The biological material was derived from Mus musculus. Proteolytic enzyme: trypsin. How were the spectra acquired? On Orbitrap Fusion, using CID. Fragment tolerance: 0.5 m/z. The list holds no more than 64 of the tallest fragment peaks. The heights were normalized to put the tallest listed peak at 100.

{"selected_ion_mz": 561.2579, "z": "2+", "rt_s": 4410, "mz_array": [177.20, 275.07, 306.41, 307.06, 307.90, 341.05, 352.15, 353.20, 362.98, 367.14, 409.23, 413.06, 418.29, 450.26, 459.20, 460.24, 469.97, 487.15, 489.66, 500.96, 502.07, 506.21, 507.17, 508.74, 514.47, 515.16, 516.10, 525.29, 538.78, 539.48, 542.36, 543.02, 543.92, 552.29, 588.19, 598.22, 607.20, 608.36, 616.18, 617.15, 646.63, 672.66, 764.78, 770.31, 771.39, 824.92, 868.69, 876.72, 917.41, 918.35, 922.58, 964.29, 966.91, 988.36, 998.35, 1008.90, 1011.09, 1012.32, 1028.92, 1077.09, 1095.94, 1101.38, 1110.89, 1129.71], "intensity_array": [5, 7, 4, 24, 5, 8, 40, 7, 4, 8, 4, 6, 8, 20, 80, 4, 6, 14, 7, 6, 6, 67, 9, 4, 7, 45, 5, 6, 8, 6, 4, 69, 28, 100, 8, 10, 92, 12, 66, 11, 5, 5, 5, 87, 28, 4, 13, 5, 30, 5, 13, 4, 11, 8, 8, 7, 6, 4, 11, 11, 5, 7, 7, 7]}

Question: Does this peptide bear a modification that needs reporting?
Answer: Yes. What should be reported: oxidation on M7.

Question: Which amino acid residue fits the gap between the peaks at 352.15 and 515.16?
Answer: With a residue mass of 163.06, tyrosine (Y) matches the gap of 163.01.

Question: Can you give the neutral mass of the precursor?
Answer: (m/z − 1.00728) × 2 = 1120.501 Da.

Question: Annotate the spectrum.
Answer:
mz,ion
409.23,y3 +M(+15.99)SR
506.21,y4 +P
607.20,y5 +T
770.31,y6 +Y
917.41,y7 +F
459.20,y7^2
352.15,b3 +GFF
515.16,b4 +Y
616.18,b5 +T
450.26,y7-H2O^2
598.22,b5-H2O
177.20,a2
552.29,parent-H2O^2
353.20,b3 isotope
507.17,y4 isotope
516.10,b4 isotope
608.36,y5 isotope
617.15,b5 isotope
771.39,y6 isotope
918.35,y7 isotope

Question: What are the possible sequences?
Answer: GFFYTPM(+15.99)SR (secure)

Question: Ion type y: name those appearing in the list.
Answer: y3, y4, y5, y6 and y7.

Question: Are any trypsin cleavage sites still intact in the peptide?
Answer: None present.

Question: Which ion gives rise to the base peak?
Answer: m/z 552.29 represents parent-H2O^2, namely the whole peptide after loss of water.

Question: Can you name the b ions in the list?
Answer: b3, b4 and b5.